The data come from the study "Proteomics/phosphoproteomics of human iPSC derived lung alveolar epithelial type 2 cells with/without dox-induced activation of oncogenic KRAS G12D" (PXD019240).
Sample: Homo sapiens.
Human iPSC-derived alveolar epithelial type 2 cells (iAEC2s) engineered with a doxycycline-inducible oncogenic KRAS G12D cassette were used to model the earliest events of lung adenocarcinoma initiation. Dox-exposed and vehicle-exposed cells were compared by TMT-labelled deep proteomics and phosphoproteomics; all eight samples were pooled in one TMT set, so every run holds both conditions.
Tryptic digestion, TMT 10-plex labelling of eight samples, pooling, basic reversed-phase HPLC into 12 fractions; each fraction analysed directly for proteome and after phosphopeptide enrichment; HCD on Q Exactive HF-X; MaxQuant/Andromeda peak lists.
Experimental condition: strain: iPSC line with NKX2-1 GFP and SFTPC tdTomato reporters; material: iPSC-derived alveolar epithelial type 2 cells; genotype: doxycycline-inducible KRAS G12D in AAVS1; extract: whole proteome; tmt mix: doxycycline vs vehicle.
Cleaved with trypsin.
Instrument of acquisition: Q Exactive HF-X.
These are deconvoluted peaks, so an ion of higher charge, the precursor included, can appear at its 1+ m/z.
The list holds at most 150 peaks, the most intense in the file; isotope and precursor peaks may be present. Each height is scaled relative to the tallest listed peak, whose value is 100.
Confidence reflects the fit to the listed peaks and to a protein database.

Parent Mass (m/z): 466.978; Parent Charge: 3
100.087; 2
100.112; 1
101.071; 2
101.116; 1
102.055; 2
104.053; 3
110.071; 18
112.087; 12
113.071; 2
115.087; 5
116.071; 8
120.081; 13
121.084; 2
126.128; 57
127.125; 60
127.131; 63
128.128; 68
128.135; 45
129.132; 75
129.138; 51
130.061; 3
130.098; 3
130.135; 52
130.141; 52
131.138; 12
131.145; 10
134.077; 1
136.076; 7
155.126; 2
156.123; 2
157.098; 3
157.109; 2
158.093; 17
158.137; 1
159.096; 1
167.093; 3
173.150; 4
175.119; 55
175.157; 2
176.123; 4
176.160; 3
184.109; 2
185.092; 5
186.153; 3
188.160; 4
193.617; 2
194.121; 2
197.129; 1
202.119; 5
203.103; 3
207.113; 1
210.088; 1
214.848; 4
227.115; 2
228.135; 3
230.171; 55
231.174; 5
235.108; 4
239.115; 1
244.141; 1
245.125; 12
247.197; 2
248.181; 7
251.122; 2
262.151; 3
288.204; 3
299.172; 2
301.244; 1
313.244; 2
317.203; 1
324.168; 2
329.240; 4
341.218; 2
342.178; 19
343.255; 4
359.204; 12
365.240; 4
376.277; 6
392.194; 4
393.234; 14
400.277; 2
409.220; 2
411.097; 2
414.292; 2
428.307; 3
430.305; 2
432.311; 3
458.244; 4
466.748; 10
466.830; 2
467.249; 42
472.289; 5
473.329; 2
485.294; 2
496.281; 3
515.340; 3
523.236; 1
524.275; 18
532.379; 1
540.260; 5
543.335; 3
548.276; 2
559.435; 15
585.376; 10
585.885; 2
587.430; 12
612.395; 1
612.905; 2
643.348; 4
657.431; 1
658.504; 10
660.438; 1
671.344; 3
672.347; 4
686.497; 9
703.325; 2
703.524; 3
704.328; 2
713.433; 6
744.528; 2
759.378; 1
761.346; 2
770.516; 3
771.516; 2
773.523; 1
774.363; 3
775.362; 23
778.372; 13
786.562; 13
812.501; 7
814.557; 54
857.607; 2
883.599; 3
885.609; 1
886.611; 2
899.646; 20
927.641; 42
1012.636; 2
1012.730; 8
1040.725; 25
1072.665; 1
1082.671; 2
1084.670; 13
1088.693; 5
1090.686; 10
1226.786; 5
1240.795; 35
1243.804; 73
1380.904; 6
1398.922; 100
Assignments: 175.119 = y1 +R, 262.151 = y2 +S, 359.204 = y3 +P, 472.289 = y4 +L, 585.376 = y5 +L, 713.433 = y6 +Q, 812.501 = y7 +V, 587.430 = b1 +[+229.1629]-K[+229.1629], 686.497 = b2 +V, 814.557 = b3 +Q, 927.641 = b4 +L, 1040.725 = b5 +L, 612.905 = b7^2+ +PS, 157.109 = y1-H2O, 158.093 = y1-NH3, 244.141 = y2-H2O, 245.125 = y2-NH3, 342.178 = y3-NH3, 228.135 = y4-NH3^2+, 559.435 = a1, 658.504 = a2, 786.562 = a3, 899.646 = a4, 1012.730 = a5, 1398.922 = parent, 341.218 = internal VQL, 101.071 = imm. Q, 112.087 = imm. R-NH3, 230.171 = intact tag, 126.128 = tag reporter, 127.125 = tag reporter, 127.131 = tag reporter, 128.128 = tag reporter, 128.135 = tag reporter, 129.132 = tag reporter, 129.138 = tag reporter, 130.135 = tag reporter, 130.141 = tag reporter, 131.138 = tag reporter, 131.145 = tag reporter, 159.096 = y1-NH3 13C, 176.123 = y1 13C, 231.174 = intact tag 13C
Best hit: [+229.1629]-K[+229.1629]VQLLPSR, probability 0.99
Matched intensity: 67%
Backbone bonds with an ion: 7 of 7
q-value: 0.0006